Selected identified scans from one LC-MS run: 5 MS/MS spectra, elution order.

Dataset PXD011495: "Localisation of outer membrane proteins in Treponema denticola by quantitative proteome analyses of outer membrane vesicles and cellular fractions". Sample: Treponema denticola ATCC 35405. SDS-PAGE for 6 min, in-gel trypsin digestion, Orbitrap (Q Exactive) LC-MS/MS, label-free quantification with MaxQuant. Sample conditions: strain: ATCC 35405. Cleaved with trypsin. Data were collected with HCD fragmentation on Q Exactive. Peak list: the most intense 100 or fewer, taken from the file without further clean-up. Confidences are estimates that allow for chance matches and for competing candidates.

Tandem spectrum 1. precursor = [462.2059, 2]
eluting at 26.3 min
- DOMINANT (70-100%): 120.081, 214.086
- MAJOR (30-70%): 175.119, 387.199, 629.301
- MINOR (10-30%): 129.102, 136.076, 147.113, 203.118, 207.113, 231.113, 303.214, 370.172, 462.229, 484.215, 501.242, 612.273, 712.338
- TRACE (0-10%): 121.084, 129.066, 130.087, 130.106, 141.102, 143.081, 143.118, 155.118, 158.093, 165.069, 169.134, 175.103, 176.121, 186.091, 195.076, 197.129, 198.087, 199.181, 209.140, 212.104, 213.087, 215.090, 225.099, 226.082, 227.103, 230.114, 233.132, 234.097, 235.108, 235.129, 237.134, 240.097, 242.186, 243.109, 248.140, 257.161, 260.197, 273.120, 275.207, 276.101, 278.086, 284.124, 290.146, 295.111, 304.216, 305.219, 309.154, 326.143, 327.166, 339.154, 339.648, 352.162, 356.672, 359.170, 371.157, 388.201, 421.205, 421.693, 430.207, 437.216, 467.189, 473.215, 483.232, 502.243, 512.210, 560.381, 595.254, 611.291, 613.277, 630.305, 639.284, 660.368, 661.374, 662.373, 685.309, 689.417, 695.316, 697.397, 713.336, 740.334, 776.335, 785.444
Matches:
1. FM(+15.99)QNPDR (99%)
PTMs: oxidation on M2; Matched intensity: 56%; Measured neutral mass: 922.397 Da; Order not fixed by the main ion series: none
Fragment ions:
120.08 imm(F)
121.08 imm(F) iso1
158.09 y1-NH3
175.12 y1
176.12 y1 iso1
212.10 int. NP
213.09 int. PD
231.11 b2-CH4SO
243.11 int. QN
273.12 y2-NH3
276.10 int. M(+15.99)Q
290.15 y2
295.11 b2
359.17 b3-CH4SO
370.17 y3-NH3
387.20 y3
388.20 y3 iso1
430.21 precursor-CH4SO^2
473.22 b4-CH4SO
483.23 y4-H2O
484.22 y4-NH3
501.24 y4
502.24 y4 iso1
611.29 y5-H2O
612.27 y5-NH3
613.28 y5-NH3 iso1
629.30 y5
630.31 y5 iso1
712.34 y6-CH4SO
713.34 y6-CH4SO iso1
776.34 y6

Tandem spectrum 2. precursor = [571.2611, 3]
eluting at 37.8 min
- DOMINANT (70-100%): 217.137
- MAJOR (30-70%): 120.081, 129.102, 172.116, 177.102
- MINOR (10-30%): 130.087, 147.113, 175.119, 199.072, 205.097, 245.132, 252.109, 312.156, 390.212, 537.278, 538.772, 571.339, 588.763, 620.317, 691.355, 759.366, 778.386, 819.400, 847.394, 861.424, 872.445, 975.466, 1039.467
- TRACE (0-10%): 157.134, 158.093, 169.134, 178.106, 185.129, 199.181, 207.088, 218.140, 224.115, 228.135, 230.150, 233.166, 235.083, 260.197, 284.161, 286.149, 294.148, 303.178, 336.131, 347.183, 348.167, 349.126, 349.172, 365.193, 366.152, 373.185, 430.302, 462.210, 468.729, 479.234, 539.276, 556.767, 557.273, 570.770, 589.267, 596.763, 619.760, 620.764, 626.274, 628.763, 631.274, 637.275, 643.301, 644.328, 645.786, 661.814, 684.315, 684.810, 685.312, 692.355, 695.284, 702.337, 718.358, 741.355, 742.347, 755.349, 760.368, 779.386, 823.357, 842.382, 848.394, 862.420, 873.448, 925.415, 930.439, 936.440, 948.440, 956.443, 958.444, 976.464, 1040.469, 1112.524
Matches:
1. MIINHNM(+15.99)SAM(+15.99)FSQR (99%)
PTMs: oxidation on M7 and oxidation on M10; Matched intensity: 37%; Measured neutral mass: 1710.761 Da; Order not fixed by the main ion series: M1-I2, I3-N4, H5-M7
Fragment ions:
120.08 imm(F)
158.09 y1-NH3
175.12 y1
217.14 a2
218.14 a2 iso1
245.13 b2
286.15 y2-NH3
303.18 y2
365.19 int. INH
366.15 int. NHN
373.19 y3-NH3
390.21 y3
479.23 int. INHN
537.28 y4
588.76 y10-CH4SO^2
589.27 y10-CH4SO^2 iso1
620.32 y5-CH4SO
620.76 y10^2
684.32 y5
691.36 y6-CH4SO
692.36 y6-CH4SO iso1
755.35 y6
778.39 y7-CH4SO
779.39 y7-CH4SO iso1
842.38 y7
925.42 y8-CH4SO
1039.47 y9-CH4SO
1040.47 y9-CH4SO iso1

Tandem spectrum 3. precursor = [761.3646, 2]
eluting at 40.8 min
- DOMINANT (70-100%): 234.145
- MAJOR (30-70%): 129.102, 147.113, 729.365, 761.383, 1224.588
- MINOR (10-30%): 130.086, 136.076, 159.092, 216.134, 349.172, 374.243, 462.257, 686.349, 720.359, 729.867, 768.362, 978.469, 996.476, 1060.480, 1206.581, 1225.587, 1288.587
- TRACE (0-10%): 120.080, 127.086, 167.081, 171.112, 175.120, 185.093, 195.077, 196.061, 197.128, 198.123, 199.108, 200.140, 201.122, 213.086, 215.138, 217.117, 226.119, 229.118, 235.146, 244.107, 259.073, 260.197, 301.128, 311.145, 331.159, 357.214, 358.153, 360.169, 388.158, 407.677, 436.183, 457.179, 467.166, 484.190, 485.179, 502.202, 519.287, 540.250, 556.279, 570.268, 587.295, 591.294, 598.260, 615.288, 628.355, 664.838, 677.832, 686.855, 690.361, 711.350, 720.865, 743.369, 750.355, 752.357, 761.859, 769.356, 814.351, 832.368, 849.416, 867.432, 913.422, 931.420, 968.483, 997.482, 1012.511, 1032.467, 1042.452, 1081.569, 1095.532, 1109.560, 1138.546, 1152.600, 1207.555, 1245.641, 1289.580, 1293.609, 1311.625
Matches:
1. EM(+15.99)GGGRLDVELDSK (99%)
PTMs: oxidation on M2; Matched intensity: 56%; Measured neutral mass: 1520.715 Da; Order not fixed by the main ion series: E1-M2, G3-D8
Fragment ions:
129.10 y1-H2O
130.09 y1-NH3
147.11 y1
213.09 b2-CH4SO
216.13 y2-H2O
217.12 y2-NH3
234.15 y2
235.15 y2 iso1
259.07 b2-H2O
331.16 y3-H2O
349.17 y3
407.68 b8-H2O^2
462.26 y4
540.25 b6-CH4SO
591.29 y5
690.36 y6
729.37 precursor-CH4SO^2
729.87 precursor-CH4SO^2 iso1
752.36 precursor-H2O^2
768.36 b8-CH4SO
814.35 b8-H2O
832.37 b8
867.43 b9-CH4SO
913.42 b9-H2O
931.42 b9
996.48 b10-CH4SO
997.48 b10-CH4SO iso1
1042.45 b10-H2O
1060.48 b10
1109.56 b11-CH4SO
1224.59 b12-CH4SO
1225.59 b12-CH4SO iso1
1245.64 y12
1288.59 b12
1289.58 b12 iso1
1311.63 b13-CH4SO

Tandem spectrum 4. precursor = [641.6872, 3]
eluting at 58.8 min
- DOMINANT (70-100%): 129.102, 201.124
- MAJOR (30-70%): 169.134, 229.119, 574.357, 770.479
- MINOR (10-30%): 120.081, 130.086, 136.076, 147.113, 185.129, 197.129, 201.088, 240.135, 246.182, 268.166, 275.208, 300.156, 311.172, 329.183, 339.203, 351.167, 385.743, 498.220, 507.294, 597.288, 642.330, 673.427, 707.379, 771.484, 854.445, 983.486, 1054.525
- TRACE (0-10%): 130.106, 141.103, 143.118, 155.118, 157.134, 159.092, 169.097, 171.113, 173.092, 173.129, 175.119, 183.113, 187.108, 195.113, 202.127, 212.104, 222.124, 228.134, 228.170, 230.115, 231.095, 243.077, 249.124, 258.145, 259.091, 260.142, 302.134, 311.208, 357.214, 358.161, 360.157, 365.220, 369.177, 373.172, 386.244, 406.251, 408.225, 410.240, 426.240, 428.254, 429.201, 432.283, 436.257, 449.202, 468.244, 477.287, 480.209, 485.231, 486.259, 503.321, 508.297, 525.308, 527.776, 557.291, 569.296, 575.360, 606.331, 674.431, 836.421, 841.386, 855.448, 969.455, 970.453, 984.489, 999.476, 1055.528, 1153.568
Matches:
1. (-17.03)-QKEEVKEDLAPVAASVVK (99%)
PTMs: cyclisation to pyroglutamate on the N-terminus; Matched intensity: 47%; Measured neutral mass: 1922.040 Da; Order not fixed by the main ion series: Q1-K2, K6-D8, L9-A10
Fragment ions:
129.10 y1-H2O
130.09 y1-NH3
130.11 y1-H2O iso1
147.11 y1
173.13 y3^2
212.10 int. AAS-H2O
222.12 b2-H2O
228.17 y2-H2O
230.12 int. AAS
240.14 b2
246.18 y2
258.15 int. ASV
268.17 int. APV
300.16 int. DLA
329.18 int. VAAS
339.20 int. APVA
351.17 b3-H2O
357.21 int. EVK
358.16 int. EEV
369.18 b3
373.17 int. KED
385.74 y8^2
386.24 y8^2 iso1
429.20 int. EDLA
432.28 y4
480.21 b4-H2O
485.23 b8^2
486.26 int. KEEV
498.22 b4
503.32 y5
525.31 int. PVAASV
569.30 a5
574.36 y6
575.36 y6 iso1
597.29 b5
673.43 y7
674.43 y7 iso1
707.38 b6-H2O
770.48 y8
771.48 y8 iso1
836.42 b7-H2O
969.46 b8
970.45 b8 iso1
1153.57 b10

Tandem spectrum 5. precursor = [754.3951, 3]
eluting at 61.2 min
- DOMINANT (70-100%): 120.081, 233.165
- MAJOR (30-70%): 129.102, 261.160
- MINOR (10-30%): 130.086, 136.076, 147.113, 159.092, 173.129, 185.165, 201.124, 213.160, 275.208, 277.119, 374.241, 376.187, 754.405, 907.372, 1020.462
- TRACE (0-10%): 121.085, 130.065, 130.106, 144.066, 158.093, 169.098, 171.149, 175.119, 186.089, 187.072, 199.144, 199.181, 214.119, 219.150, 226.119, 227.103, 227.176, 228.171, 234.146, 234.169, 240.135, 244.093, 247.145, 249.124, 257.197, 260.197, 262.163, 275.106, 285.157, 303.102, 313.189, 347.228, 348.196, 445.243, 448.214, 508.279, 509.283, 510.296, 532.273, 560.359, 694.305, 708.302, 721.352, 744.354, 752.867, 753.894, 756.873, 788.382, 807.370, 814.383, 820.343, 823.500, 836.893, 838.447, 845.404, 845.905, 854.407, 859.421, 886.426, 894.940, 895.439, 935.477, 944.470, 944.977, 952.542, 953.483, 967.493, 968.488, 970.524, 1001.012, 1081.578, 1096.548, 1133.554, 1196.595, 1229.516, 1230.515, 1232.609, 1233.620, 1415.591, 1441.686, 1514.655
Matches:
1. FLLVVNAGNHDKDYDWVKK (99%)
PTMs: none; Matched intensity: 64%; Measured neutral mass: 2260.163 Da; Order not fixed by the main ion series: F1-L2, A7-H10, Y14-D15, W16-V17
Fragment ions:
120.08 imm(F)
121.09 imm(F) iso1
129.10 y1-H2O
130.09 y1-NH3
130.11 y1-H2O iso1
136.08 imm(Y)
147.11 y1
158.09 int. NA-CO
159.09 imm(W)
171.15 int. VV-CO
185.17 int. LV-CO
186.09 int. NA
199.14 int. VV
199.18 int. LL-CO
213.16 int. LV
214.12 int. VN
227.18 int. LL
228.17 int. VK
233.17 a2
234.17 a2 iso1
257.20 y2-H2O
261.16 b2
262.16 b2 iso1
275.21 y2
285.16 int. VNA
313.19 int. VVN
374.24 b3
560.36 y4
744.35 y12-NH3^2
788.38 y13^2
836.89 y14-NH3^2
838.45 y6
845.40 y14^2
845.91 y14^2 iso1
886.43 y15-NH3^2
894.94 y15^2
895.44 y15^2 iso1
953.48 y7
1001.01 y17^2
1081.58 y8
1196.60 y9